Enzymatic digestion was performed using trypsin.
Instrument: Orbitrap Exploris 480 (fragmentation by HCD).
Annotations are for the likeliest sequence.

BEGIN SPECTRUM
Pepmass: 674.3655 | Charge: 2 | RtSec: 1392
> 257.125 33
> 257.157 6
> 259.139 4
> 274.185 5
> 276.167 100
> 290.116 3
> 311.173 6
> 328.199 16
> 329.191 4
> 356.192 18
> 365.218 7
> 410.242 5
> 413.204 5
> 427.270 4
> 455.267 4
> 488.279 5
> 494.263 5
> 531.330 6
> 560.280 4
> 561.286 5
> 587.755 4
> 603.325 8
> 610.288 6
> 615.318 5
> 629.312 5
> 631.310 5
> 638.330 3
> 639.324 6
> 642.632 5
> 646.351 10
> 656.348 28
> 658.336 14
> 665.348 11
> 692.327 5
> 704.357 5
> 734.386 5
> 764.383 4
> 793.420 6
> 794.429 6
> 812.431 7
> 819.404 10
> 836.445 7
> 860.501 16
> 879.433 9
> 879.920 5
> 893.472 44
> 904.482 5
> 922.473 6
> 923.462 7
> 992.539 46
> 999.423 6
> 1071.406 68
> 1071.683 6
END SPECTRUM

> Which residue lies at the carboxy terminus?
Lysine [K].

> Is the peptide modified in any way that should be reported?
No reportable modification.

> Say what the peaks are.
y3 +FAK 365.218 | y4 +E 494.263 | y7 +TQI 836.445 | y8 +G 893.472 | y9 +V 992.539 | y11²⁺ +NV 603.325 | b3 +AAN 257.125 | b4 +V 356.192 | b5 +V 455.267 | a4 328.199

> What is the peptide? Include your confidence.
AANVVGTQIEFAK (confidence 99%)

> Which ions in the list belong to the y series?
y3, y4, y7, y8, y9 and y11.

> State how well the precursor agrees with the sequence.
Error -2.2 ppm vs. calculated m/z 674.3670.